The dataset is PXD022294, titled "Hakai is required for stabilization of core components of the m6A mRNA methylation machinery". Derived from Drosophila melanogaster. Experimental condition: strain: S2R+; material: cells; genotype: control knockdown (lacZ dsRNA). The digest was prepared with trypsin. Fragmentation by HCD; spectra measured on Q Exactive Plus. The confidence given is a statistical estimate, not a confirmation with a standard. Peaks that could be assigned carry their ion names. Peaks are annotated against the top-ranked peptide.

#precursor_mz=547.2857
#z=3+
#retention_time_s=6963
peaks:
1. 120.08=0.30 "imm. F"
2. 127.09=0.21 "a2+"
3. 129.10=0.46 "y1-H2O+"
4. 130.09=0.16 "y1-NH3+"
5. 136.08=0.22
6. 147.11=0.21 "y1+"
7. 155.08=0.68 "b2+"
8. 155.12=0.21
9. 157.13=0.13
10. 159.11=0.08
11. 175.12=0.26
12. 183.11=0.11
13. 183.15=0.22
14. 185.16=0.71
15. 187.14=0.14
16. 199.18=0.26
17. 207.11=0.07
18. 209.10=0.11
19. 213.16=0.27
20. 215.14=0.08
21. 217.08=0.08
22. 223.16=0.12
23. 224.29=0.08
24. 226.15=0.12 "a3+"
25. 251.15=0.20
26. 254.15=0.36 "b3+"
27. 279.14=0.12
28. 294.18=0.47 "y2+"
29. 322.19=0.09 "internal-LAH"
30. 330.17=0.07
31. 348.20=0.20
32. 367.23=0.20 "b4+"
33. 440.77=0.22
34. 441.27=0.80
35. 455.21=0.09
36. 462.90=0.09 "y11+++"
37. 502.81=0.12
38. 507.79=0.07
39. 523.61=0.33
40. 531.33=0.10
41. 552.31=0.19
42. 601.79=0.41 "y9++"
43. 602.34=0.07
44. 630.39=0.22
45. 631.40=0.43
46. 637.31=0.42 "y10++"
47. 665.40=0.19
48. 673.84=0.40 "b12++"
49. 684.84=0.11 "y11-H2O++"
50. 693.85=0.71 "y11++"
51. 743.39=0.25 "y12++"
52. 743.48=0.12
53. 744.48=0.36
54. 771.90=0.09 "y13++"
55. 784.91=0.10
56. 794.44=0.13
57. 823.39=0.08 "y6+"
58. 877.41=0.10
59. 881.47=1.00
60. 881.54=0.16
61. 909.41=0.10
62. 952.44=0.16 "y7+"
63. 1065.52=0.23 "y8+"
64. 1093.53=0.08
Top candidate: [Delta:H(2)C(2)]-AGVLAHLEEERDFK, 85% / another sequence or form, 15%
PTMs: an acetaldehyde adduct on the N-terminus
Calculated monoisotopic mass: 1638.8366 Da
Precursor error: -0.8 ppm
Intensity explained: 42%
Bond coverage: 10 of 13
Order taken from the database: E9-D12